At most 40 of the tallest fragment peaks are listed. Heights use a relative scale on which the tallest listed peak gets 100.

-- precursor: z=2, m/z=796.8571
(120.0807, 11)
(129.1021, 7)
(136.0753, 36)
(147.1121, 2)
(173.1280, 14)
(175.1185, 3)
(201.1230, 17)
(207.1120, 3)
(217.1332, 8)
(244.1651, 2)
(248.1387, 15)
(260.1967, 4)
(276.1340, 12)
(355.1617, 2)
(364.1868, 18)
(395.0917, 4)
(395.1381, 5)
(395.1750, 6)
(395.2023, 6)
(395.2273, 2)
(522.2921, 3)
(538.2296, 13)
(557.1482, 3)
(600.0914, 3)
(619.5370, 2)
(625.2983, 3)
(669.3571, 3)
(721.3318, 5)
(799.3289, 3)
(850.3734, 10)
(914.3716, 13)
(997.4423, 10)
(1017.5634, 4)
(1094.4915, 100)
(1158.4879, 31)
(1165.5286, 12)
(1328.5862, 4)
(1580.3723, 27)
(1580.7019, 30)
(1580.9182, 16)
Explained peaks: 175.1185: y1 +R | 625.2983: y5 | 914.3716: y7 +EC(+57.02) | 1158.4879: y9 +PF | 201.1230: b2 +SL | 364.1868: b3 +Y | 721.3318: y6-CH4SO | 850.3734: y7-CH4SO | 997.4423: y8-CH4SO | 1094.4915: y9-CH4SO | 1165.5286: y10-CH4SO | 1328.5862: y11-CH4SO | 173.1280: a2 | 120.0807: imm(F) | 136.0753: imm(Y)
Ranking:
1. SLYAPFEC(+57.02)TTTM(+15.99)R (prob. 0.99)
Modified residues: carbamidomethylation on C8 and oxidation on M12
Calculated monoisotopic mass: 1591.7011 Da
Error: -0.9 ppm
Share of listed intensity explained: 61%
Bonds covered: 6 of 12
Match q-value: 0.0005
Observed mass: 1591.700 Da
Residues whose order the peaks leave open: S1-L2, P5-F6, E7-C8, T9-M12

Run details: The analysed material came from Schistosoma mansoni. Enzyme used for proteolysis: trypsin. Mass spectrometer: Q Exactive HF.